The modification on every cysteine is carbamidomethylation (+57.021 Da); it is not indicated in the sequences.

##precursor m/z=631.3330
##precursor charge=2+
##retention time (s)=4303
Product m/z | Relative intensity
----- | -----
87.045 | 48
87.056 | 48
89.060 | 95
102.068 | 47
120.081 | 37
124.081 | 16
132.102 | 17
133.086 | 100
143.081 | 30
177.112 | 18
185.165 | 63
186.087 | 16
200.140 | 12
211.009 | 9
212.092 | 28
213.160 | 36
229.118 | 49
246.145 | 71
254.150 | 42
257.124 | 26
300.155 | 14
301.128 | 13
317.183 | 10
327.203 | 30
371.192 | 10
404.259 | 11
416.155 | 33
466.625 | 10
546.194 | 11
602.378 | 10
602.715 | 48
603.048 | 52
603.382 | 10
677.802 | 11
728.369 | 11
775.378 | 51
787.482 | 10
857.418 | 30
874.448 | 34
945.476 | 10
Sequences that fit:
1. LVNWDFVAANL, 99%
Modified residues: none
Monoisotopic mass: 1260.6503 Da
Cleavages seen: 7 of 10
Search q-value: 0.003
Protein match: Superoxide dismutase [Fe] (sodB, P77968)
Position in protein: 186-196
Order taken from the database: L1-V2, W4-F6
What each peak is: 87.056 -> N immonium, 120.081 -> F immonium, 132.102 -> y1, 185.165 -> a2, 213.160 -> b2, 229.118 -> y2-NH3, 246.145 -> y2, 257.124 -> int. AAN, 300.155 -> y3-NH3, 317.183 -> y3, 327.203 -> b3, 371.192 -> y4-NH3, 416.155 -> int. NWD, 775.378 -> b6, 857.418 -> b7-NH3, 874.448 -> b7, 945.476 -> b8

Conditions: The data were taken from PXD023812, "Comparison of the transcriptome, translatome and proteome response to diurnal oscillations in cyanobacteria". The sample derives from Synechocystis sp. PCC 6803 substr. GT-I. Conditions of this sample: strain: PCC 6803 substrain GT-I; material: cells; medium: BG-11; setting: turbidostat photobioreactor, artificial day-night light regime, 7% CO2. Enzyme used for proteolysis: trypsin. Fragmentation by HCD; spectra measured on Q Exactive HF.